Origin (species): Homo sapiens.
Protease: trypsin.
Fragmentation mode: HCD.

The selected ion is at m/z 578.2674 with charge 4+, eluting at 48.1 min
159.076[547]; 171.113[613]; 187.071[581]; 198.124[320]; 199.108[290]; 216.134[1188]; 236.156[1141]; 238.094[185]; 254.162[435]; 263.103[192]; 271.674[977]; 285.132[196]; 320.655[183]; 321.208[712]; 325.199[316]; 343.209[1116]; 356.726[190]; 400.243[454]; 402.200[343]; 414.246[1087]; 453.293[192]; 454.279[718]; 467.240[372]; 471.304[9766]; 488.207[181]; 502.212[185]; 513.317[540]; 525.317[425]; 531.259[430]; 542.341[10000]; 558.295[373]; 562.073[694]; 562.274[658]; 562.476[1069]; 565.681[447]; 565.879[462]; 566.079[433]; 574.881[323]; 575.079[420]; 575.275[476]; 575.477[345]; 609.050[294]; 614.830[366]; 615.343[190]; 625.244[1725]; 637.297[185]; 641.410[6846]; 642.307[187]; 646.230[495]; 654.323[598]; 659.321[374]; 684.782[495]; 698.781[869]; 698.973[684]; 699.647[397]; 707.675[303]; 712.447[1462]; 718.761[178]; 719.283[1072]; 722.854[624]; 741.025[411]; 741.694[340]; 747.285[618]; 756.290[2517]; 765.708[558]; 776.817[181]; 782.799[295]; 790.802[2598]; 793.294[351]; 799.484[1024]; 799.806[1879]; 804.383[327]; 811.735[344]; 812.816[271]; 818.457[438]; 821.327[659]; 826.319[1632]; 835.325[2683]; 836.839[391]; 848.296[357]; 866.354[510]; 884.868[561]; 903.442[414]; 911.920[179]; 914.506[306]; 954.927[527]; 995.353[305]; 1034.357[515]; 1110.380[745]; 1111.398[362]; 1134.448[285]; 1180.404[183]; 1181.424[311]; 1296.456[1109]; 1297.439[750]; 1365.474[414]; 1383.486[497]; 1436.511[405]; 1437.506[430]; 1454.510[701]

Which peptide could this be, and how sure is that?
SKGESDDFHMDFDSAVAPRAK (99%)

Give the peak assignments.
159.076 [int SA] | 171.113 [int AV] | 187.071 [int GE] | 198.124 [b(2)-H2O] | 199.108 [b(2)-NH3] | 216.134 [b(2)] | 236.156 [y(4)^2] | 254.162 [int PR] | 263.103 [int DF] | 271.674 [y(5)^2] | 285.132 [int FH] | 321.208 [y(6)^2] | 325.199 [int APR] | 356.726 [y(7)^2] | 400.243 [y(8)^2] | 402.200 [b(4)] | 453.293 [y(4)-H2O] | 454.279 [y(4)-NH3] | 471.304 [y(4)] | 502.212 [b(9)^2] | 525.317 [y(5)-NH3] | 531.259 [y(14)^3] | 542.341 [y(5)] | 625.244 [b(11)^2] | 641.410 [y(6)] | 654.323 [y(12)^2] | 698.781 [b(12)^2] | 698.973 [y(19)^3] | 712.447 [y(7)] | 719.283 [b(7)] | 722.854 [y(13)^2] | 747.285 [b(13)-H2O^2] | 756.290 [b(13)^2] | 790.802 [b(14)-H2O^2] | 799.484 [y(8)] | 799.806 [b(14)^2] | 826.319 [b(15)-H2O^2] | 835.325 [b(15)^2] | 866.354 [b(8)] | 884.868 [b(16)^2] | 914.506 [y(9)] | 954.927 [y(17)^2] | 1134.448 [b(10)]

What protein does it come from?
DNA topoisomerase 2-alpha (TOP2A, P11388), residues 1491 to 1511.

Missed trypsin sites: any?
2: after K2 and R19.